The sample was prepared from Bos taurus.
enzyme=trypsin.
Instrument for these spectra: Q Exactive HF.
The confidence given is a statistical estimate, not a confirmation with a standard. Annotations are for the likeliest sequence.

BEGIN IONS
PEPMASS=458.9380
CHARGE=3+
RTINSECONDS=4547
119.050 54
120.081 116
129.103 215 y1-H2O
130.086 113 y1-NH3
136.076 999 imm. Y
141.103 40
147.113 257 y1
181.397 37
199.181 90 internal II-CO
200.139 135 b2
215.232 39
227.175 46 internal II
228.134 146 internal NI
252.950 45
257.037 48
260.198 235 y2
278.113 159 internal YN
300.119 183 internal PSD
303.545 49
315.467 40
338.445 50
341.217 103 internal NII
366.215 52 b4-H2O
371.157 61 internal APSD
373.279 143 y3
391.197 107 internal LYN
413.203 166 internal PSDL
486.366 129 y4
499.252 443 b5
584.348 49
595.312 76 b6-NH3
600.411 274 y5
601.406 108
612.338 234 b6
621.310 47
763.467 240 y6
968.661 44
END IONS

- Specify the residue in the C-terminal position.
  Residue: lysine (K).

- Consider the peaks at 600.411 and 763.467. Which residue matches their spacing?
  The observed gap, 163.056, agrees with the residue mass of tyrosine (Y), 163.063.

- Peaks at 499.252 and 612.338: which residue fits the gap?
  The interval measures 113.086 and matches leucine or isoleucine (L/I), residue mass 113.084.

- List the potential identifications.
  KAPSDLYNIILK
Chance of being right: 99%
Also possible: none

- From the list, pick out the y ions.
  y1, y2, y3, y4, y5 and y6.